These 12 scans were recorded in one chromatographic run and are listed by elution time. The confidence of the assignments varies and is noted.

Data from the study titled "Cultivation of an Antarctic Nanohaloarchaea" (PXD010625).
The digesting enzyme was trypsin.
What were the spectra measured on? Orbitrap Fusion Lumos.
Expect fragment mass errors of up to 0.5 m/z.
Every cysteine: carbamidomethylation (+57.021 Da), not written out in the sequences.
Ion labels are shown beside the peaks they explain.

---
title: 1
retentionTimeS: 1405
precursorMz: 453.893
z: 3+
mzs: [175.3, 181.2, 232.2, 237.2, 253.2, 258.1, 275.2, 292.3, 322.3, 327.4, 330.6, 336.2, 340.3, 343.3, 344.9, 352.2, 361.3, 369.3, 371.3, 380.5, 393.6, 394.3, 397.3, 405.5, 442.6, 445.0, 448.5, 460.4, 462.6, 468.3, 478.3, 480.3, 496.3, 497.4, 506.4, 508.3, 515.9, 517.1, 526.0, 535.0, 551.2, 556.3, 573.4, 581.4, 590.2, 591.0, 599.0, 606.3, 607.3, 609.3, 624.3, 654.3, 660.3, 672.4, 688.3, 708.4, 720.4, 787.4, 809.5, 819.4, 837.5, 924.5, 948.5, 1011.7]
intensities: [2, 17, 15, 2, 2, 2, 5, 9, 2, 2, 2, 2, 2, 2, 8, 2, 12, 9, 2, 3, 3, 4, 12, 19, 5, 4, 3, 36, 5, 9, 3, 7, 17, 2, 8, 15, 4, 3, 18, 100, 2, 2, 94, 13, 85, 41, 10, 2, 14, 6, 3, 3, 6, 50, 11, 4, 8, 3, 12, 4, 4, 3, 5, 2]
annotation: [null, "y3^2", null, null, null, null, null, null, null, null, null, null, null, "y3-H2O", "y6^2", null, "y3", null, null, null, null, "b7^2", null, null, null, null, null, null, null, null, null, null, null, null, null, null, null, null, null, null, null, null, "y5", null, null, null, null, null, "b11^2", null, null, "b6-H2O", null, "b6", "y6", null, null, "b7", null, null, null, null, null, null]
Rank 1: DVSQELDPDTLK
Match confidence: less likely

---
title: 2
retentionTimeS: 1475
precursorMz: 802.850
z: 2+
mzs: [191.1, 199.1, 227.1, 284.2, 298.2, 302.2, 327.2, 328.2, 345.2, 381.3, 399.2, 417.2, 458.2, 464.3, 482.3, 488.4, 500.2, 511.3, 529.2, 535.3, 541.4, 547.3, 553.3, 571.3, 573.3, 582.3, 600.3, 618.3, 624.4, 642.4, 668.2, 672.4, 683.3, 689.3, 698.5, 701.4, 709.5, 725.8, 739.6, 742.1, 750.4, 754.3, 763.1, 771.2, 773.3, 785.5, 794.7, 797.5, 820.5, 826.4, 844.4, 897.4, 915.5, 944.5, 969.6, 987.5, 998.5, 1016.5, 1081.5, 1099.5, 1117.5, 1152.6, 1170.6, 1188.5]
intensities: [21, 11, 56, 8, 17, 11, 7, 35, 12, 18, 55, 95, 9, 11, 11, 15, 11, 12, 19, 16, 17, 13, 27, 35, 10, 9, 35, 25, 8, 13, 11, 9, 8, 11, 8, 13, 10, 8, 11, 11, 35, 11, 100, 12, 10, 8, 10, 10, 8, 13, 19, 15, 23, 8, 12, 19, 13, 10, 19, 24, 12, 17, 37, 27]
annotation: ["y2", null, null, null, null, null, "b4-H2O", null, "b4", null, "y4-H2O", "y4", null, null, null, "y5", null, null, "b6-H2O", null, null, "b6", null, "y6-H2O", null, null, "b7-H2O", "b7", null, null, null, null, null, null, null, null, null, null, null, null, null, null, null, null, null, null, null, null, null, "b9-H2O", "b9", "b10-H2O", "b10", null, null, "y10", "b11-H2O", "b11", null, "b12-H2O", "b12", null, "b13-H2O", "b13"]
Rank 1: AGTDSDAPEATTAPETA
Match confidence: almost certain
Chemical formula: C64H101N17O31

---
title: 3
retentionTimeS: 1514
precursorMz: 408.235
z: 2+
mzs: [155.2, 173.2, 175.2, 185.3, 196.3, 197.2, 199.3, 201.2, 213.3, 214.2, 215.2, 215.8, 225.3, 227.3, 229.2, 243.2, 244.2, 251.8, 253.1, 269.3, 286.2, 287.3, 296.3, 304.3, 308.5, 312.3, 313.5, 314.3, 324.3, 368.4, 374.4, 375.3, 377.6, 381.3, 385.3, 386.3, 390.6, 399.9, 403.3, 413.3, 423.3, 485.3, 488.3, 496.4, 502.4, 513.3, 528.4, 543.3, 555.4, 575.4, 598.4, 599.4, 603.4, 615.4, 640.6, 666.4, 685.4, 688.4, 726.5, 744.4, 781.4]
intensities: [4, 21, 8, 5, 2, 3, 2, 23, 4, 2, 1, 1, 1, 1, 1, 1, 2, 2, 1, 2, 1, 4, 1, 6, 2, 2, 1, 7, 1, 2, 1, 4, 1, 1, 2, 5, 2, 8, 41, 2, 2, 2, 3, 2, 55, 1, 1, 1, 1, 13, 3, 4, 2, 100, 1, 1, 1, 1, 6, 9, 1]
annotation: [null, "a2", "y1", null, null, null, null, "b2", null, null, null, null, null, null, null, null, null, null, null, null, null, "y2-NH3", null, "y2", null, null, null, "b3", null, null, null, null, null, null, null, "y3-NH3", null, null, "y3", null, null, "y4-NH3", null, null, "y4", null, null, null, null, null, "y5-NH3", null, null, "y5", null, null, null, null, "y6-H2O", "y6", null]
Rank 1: AELVVER
Match confidence: highly likely
Chemical formula: C35H62N10O12

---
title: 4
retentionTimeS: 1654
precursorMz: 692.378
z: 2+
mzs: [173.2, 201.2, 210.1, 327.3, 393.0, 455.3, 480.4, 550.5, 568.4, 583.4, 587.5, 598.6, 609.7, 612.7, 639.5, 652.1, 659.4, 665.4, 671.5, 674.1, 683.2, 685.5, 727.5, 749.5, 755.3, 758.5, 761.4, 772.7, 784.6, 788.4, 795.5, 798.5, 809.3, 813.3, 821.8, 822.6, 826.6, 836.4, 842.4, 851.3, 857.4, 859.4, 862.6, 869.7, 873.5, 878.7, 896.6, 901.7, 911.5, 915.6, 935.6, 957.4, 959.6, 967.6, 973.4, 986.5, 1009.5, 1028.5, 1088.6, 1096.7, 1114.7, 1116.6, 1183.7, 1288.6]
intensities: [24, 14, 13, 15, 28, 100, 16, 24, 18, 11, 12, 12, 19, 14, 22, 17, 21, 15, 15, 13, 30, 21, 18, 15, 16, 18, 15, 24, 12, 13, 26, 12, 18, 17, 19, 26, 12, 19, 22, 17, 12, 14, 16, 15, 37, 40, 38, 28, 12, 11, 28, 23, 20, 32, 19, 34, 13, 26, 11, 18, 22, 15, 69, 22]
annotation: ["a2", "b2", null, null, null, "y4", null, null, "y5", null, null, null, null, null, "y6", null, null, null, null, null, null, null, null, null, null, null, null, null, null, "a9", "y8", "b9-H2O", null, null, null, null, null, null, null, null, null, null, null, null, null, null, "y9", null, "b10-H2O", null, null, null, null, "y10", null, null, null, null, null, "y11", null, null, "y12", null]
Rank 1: TVSEATGVALPPNK
Match confidence: almost certain
Chemical formula: C60H102N16O21

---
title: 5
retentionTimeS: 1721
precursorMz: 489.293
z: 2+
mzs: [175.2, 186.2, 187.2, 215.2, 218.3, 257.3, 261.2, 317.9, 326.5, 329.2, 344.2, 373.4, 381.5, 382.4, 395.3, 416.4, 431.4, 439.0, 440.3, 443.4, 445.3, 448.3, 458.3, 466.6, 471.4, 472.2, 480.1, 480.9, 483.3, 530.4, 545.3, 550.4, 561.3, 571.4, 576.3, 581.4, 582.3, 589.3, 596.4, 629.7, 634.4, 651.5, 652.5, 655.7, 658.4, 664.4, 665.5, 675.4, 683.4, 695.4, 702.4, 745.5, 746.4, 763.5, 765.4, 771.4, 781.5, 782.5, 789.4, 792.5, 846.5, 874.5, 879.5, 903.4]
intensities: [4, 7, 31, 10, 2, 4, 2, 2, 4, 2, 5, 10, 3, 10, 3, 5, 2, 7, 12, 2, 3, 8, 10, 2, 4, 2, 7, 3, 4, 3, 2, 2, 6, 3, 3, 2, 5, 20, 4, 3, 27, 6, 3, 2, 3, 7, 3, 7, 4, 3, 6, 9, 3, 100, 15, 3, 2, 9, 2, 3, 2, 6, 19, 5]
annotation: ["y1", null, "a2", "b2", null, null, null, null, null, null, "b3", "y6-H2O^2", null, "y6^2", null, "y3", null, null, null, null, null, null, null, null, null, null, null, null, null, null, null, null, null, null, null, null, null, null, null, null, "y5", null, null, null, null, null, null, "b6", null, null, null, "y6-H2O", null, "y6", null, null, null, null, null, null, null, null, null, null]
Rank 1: TIEFALKR
Match confidence: highly likely
Chemical formula: C45H76N12O12

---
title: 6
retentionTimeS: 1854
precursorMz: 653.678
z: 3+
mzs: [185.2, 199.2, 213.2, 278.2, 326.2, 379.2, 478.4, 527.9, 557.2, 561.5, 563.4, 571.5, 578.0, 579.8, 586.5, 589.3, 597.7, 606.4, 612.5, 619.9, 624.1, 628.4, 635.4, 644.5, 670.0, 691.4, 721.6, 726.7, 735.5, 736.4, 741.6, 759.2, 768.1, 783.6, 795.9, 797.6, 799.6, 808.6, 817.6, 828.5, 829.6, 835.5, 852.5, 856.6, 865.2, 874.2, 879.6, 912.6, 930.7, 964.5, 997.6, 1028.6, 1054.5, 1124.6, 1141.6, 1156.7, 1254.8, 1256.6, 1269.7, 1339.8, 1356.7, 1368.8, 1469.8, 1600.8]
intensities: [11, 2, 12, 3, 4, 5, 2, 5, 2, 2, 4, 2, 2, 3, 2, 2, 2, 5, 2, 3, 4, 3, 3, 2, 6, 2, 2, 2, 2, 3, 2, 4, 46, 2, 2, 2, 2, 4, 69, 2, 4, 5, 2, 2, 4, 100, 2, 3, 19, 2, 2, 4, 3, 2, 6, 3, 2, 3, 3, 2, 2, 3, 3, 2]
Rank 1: unidentified

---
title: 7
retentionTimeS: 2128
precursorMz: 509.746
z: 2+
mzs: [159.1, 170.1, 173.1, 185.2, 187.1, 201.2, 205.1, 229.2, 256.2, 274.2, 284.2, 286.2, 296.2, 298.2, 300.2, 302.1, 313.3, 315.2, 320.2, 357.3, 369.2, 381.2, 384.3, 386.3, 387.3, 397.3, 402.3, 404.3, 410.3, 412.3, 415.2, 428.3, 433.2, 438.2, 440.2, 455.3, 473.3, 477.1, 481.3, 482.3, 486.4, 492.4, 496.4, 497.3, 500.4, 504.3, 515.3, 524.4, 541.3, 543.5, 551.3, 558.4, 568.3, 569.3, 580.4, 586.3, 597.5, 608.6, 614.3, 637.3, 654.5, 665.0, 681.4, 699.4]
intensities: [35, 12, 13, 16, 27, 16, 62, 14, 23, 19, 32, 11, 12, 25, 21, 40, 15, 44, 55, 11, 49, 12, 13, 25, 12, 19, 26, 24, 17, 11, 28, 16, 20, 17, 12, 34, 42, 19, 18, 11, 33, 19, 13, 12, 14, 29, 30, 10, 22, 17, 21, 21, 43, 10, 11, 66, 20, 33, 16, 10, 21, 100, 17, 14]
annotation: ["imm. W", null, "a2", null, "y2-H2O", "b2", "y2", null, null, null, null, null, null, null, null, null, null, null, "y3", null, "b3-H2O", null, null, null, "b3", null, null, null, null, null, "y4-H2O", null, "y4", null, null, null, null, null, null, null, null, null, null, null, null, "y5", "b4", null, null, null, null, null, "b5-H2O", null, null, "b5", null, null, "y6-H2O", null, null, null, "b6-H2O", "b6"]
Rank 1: LSWQALDGE
Match confidence: highly likely
Chemical formula: C45H67N11O16

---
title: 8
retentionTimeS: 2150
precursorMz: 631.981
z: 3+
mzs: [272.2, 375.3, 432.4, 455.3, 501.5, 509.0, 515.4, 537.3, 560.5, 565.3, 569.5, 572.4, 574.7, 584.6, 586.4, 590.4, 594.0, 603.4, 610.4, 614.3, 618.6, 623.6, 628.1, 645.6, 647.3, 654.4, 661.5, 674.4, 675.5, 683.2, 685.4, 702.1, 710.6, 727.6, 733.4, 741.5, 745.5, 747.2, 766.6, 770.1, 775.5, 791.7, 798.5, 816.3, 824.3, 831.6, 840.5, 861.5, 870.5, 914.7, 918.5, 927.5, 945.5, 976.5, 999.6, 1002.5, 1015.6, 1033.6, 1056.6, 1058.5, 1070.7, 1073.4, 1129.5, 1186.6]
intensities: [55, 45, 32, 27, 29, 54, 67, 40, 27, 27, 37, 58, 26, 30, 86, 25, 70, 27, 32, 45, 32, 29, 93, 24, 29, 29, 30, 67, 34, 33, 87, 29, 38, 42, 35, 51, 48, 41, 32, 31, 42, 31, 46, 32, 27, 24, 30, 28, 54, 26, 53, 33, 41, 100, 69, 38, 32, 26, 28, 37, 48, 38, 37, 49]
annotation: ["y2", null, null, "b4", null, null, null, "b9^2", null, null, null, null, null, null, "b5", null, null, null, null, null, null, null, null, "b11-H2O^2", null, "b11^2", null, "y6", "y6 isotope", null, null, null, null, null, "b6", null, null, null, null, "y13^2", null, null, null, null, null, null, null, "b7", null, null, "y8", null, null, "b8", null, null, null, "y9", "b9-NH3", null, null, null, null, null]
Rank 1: RAQVMFQDPFSSLDPR
Match confidence: highly likely
Chemical formula: C83H128N24O25S

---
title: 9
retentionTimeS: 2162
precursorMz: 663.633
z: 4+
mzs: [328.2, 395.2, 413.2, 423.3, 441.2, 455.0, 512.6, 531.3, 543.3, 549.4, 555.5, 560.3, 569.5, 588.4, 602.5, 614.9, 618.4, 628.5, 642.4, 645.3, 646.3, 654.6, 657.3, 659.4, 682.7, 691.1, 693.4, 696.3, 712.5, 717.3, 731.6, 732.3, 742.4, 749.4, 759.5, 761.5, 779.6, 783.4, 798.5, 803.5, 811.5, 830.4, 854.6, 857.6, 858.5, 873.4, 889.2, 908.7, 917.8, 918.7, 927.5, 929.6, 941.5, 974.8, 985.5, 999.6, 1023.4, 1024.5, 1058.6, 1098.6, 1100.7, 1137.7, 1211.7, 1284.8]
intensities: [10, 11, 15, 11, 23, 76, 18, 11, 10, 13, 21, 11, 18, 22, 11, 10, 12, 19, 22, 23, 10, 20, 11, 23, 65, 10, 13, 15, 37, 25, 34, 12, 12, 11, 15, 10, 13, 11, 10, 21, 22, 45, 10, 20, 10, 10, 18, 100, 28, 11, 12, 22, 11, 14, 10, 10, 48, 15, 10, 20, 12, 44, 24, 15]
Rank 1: not identified

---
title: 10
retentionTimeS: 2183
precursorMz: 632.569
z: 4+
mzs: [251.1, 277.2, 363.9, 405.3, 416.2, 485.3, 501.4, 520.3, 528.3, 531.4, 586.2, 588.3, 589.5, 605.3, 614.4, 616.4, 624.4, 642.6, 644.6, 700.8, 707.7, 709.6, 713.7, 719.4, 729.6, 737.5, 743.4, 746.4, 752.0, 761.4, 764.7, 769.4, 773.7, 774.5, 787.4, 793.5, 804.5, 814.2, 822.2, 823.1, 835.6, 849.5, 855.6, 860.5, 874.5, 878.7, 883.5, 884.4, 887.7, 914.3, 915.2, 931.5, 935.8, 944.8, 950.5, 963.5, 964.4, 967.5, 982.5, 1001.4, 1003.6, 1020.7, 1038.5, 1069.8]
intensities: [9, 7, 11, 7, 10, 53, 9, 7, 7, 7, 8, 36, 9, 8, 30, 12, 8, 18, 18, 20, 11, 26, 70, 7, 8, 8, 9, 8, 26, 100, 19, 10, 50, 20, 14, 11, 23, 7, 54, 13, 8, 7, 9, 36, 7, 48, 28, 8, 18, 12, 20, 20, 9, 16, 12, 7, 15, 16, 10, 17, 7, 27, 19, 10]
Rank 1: unknown

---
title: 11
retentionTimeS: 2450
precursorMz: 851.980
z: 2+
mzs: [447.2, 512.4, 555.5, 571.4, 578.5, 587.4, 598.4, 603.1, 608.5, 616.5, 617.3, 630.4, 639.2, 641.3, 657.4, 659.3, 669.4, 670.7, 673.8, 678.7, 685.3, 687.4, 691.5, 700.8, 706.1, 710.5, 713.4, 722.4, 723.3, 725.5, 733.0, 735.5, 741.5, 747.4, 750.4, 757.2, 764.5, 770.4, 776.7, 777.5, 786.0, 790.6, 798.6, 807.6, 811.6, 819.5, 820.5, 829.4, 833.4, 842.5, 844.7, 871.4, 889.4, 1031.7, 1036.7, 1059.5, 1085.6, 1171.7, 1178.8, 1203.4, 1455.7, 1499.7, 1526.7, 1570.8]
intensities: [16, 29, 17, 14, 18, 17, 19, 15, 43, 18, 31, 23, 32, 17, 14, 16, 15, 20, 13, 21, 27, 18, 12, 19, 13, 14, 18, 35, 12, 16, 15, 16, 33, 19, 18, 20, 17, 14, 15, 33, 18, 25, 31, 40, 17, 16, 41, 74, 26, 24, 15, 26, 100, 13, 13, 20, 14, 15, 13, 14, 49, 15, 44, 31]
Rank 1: no peptide assigned

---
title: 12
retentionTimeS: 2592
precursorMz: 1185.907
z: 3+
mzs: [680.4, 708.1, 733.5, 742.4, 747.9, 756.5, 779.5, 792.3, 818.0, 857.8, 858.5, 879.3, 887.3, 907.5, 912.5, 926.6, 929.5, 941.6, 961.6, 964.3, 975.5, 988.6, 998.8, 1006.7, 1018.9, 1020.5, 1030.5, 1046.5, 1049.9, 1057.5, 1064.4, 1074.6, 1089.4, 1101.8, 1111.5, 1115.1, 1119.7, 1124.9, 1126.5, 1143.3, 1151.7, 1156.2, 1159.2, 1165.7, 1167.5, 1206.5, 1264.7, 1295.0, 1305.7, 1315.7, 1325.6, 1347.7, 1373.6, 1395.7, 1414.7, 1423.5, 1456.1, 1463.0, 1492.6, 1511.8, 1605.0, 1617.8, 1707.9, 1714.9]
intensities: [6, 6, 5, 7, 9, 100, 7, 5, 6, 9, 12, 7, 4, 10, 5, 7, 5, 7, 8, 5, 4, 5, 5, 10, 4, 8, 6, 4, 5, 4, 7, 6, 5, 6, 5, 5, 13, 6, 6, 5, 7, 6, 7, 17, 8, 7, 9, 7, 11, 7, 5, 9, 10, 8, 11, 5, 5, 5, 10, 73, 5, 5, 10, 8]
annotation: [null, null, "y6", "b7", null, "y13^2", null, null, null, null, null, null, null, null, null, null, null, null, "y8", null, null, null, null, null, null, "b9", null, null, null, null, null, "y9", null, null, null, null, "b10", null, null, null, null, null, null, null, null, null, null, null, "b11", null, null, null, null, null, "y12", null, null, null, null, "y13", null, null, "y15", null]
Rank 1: LADAIEEYDVWWLEDPVPPENLEVQEEVTK
Match confidence: highly likely
Chemical formula: C162H239N35O55